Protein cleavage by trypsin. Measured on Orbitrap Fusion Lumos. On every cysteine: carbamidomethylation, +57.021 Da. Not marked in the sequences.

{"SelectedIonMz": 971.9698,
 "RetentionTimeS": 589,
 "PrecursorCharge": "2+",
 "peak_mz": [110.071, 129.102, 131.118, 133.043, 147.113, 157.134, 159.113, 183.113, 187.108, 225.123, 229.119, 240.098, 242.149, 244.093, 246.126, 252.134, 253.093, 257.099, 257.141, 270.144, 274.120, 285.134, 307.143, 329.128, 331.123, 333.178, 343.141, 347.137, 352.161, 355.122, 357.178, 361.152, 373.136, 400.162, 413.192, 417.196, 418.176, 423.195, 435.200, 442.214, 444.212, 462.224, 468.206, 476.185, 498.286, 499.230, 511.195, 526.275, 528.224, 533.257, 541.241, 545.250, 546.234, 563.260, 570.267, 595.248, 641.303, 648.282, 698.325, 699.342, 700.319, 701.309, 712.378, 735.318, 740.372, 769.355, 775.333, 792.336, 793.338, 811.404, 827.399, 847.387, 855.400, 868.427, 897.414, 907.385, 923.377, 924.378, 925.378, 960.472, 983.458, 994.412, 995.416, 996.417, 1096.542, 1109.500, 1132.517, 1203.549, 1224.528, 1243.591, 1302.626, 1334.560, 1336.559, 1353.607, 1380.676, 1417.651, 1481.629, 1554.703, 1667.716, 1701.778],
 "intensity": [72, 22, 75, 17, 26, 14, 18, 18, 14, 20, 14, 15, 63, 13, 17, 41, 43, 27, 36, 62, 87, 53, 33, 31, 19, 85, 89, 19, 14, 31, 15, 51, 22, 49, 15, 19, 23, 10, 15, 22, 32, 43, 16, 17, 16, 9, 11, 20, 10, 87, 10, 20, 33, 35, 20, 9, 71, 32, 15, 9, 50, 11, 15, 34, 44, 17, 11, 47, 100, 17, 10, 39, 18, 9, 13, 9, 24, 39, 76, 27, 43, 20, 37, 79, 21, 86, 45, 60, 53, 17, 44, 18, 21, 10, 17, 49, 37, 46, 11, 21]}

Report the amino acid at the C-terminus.
The residue is lysine (K).

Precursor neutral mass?
First m/z − 1.00728, then × 2: 1941.925 Da.

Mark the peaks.
110.071  H immonium
129.102  y1-H2O
133.043  C(cam) immonium
147.113  y1
225.123  b2-NH3
242.149  b2
244.093  int AGD
307.143  y2
352.161  int HDV
357.178  int AGDI
400.162  int FHD
413.192  int QFH
418.176  y3-NH3
423.195  int HDVA
435.200  y3
499.230  int FHDV
526.275  b4
545.250  y4-H2O
546.234  y4-NH3
563.260  y4
641.303  b5
700.319  y5
712.378  a6
740.372  b6
811.404  b7
847.387  y6
868.427  b8
960.472  y7
983.458  b9
1096.542  b10
1132.517  y9
1203.549  y10
1302.626  y11
1380.676  b12
1417.651  y12
1554.703  y13
1701.778  y14

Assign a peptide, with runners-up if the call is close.
1. LQFHDVAGDIFHQQCK (0.99)

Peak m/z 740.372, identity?
m/z 740.372 = b6; the first 6 residues (LQFHDV), charge 1+.

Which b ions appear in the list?
b2, b4, b5, b6, b7, b8, b9, b10 and b12.

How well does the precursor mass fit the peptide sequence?
Since the calculated m/z is 971.9651, the error works out to +4.9 ppm.